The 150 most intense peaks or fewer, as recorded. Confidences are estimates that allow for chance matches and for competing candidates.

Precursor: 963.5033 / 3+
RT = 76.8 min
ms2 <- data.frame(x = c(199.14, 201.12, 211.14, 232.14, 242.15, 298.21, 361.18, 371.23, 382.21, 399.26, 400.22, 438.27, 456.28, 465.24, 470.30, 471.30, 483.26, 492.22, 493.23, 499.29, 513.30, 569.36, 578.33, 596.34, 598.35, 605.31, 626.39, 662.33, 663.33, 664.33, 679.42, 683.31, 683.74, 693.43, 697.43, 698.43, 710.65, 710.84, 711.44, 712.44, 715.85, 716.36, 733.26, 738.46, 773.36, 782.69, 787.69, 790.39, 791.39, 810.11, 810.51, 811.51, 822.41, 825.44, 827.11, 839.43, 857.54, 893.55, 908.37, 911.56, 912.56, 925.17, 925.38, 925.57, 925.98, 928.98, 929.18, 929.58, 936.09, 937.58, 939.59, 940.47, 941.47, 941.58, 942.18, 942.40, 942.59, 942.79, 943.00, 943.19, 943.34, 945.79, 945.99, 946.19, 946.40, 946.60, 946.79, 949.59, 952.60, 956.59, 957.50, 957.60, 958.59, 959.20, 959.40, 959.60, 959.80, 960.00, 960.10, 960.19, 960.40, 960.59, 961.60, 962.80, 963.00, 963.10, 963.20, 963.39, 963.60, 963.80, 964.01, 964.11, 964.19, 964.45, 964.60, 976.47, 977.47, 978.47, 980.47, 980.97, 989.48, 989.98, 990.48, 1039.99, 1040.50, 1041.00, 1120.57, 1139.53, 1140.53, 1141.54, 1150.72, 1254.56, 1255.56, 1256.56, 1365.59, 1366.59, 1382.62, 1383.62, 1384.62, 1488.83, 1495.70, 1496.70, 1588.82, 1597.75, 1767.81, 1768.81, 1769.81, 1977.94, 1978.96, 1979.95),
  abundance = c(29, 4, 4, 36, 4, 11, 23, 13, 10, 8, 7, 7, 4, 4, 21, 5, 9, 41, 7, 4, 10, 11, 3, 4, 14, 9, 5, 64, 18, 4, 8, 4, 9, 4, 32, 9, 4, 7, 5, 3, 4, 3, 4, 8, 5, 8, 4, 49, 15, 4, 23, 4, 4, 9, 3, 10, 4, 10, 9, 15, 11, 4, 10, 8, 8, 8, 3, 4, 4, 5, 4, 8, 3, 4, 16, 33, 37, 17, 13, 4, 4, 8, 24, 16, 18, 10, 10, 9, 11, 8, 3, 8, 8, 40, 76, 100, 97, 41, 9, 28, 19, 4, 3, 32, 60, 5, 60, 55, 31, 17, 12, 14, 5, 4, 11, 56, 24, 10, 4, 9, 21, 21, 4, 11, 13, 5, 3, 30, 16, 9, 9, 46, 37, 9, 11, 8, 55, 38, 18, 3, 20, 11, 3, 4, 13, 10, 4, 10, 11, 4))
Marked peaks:
ion	m/z
b2	199.14
int(VT)	201.12
int(PI)	211.14
y2	232.14
int(LQ)	242.15
b3	298.21
y3	361.18
int(VTGL)	371.23
int(PIGN)	382.21
b4	399.26
b5-H2O	438.27
b5	456.28
int(PIGNT)	483.26
y4	492.22
y4 isotope	493.23
b6	569.36
int(PIGNTL)	596.34
y5	605.31
b7	626.39
y6	662.33
y6 isotope	663.33
y6 2nd isotope	664.33
b8-H2O	679.42
b8	697.43
b8 isotope	698.43
y7-NH3	773.36
y7	790.39
y7 isotope	791.39
b9	810.51
b9 isotope	811.51
b10-H2O	893.55
b10	911.56
b10 isotope	912.56
prec-H2O(3+)	957.50
y8	976.47
y8 isotope	977.47
y8 2nd isotope	978.47
y17-H2O(2+)	980.47
y17-NH3(2+)	980.97
y17(2+)	989.48
y17(2+) isotope	989.98
y17(2+) 2nd isotope	990.48
y18(2+)	1039.99
y18(2+) isotope	1040.50
y18(2+) 2nd isotope	1041.00
y9	1139.53
y9 isotope	1140.53
y9 2nd isotope	1141.54
y10	1254.56
y10 isotope	1255.56
y10 2nd isotope	1256.56
y11-NH3	1365.59
y11-NH3 isotope	1366.59
y11	1382.62
y11 isotope	1383.62
y11 2nd isotope	1384.62
y12	1495.70
y12 isotope	1496.70
y15	1767.81
y15 isotope	1768.81
y15 2nd isotope	1769.81
y17	1977.94
y17 isotope	1978.96
y17 2nd isotope	1979.95
Peptide call: VVVTGLGAITPIGNTLQDYWQGLMEGR, probability 99%
PTMs: none
Chemical formula: C129H206N34O39S
Protein: 3-oxoacyl-[acyl-carrier-protein] synthase 2 (fabF, P73283)
Residues: 9-35
Organism: Synechocystis sp.
Neutral mass: 2887.488 Da
Residues the ladder does not order: P11-I12, G13-T15, G26-R27

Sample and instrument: Sample from Synechocystis sp. PCC 6803 substr. GT-I. Recorded for this sample: strain: PCC 6803 substrain GT-I; material: cells; medium: BG-11; setting: turbidostat photobioreactor, artificial day-night light regime, 7% CO2. Proteins were cut into peptides with trypsin. Fragment spectra were generated by HCD and measured on Q Exactive HF.